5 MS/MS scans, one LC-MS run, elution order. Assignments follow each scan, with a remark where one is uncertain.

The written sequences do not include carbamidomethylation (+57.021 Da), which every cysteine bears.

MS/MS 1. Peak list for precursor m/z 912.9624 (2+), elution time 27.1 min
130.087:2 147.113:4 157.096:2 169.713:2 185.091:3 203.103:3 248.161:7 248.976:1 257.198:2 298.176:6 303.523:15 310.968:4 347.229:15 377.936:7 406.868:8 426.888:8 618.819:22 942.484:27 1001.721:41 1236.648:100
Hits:
1) TTLGTDPERFCTVVTK (0.90)
Mass error: +0.8 ppm; Matched intensity: 58%; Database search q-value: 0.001
Identified fragments: y1-17 at 130.087, y1 at 147.113, b2-18 at 185.091, b2 at 203.103, y2 at 248.161, b3-18 at 298.176, y3 at 347.229, y10^2 at 618.819, y10 at 1236.648

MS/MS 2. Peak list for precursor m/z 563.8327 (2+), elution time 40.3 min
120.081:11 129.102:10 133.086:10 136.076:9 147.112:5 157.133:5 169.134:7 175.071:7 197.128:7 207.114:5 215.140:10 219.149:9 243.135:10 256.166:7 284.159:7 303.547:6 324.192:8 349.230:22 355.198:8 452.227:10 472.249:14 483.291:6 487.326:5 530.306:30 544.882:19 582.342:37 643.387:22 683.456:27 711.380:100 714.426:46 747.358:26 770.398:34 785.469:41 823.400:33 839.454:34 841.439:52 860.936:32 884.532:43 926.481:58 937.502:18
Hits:
1) ELVAALAQVGR (0.95)
Mass error: +0.2 ppm; Matched intensity: 26%; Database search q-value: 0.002; From protein: CRM domain-containing protein (CHLRE_14g630301v5, A0A2K3CYN2); Organism: Chlamydomonas reinhardtii
Identified fragments: a2 at 215.140, b2 at 243.135, internal-AAL at 256.166, b3-18 at 324.192, y5 at 530.306, y6 at 643.387, y7 at 714.426, y8 at 785.469, y9 at 884.532

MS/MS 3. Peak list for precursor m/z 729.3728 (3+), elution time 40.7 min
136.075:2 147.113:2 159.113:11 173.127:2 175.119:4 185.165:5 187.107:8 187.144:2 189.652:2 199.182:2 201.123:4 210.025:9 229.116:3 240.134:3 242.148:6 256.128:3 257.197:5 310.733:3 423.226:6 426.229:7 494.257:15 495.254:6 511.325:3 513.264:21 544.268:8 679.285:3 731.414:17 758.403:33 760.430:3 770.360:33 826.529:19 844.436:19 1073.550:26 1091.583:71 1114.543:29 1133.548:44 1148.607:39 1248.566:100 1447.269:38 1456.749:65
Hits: unassigned

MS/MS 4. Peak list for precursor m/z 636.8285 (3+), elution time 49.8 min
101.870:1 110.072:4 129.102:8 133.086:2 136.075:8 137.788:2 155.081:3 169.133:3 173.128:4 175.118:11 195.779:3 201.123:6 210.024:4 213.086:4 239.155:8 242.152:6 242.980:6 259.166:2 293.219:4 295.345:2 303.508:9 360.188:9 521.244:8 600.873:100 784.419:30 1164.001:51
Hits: unidentified

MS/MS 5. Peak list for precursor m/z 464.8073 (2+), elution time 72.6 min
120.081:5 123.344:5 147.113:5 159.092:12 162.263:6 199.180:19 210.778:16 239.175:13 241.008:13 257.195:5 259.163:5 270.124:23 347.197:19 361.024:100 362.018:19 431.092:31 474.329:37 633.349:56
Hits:
1) LLLDLLTK (0.45)
2) other (0.55)
Identified fragments: y1 at 147.113, a2 at 199.180, y4 at 474.329

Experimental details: Organism of origin: Chlamydomonas reinhardtii. Experimental condition: material: cells, membrane-enriched pellet; treatment: control (UV-B blocked); time: 16 h; medium: High Salt Medium. For digestion, trypsin was used. What were the spectra measured on? Q Exactive HF.